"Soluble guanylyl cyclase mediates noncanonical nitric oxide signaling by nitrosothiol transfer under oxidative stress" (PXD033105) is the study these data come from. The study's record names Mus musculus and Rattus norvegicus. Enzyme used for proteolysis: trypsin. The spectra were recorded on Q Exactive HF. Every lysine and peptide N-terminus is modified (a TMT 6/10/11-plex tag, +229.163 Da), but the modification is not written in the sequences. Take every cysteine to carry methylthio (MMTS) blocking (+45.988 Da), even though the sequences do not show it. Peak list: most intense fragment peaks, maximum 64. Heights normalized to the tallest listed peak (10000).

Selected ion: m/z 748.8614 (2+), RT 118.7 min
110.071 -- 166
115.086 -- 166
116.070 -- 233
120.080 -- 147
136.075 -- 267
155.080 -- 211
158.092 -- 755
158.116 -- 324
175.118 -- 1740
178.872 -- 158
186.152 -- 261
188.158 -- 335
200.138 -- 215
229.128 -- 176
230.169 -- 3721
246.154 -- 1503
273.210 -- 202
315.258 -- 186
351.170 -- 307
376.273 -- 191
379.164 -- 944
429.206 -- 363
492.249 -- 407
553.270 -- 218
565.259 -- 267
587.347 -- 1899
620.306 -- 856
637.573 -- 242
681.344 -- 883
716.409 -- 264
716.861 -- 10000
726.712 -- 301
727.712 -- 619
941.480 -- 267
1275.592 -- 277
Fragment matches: y1 +R 175.118, y2 +A 246.154, b1 +C 379.164, b2 +L 492.249, b3 +Q 620.306, y1-NH3 158.092, y2-NH3 229.128, y9-CH4SO 941.480, a1 351.170, p-CH4SO^2 716.861, whole tag 230.169
Best hit: CLQAGM[+15.9949]NLEAR (confidence 99%)
Modifications: oxidation on M6; Chemical formula: C57[13C]4H106N17[15N]O19S3; Calculated mass: 1495.7148 Da; Error: -4.4 ppm; Share of listed intensity explained: 71%; Backbone bonds with an ion: 5 of 10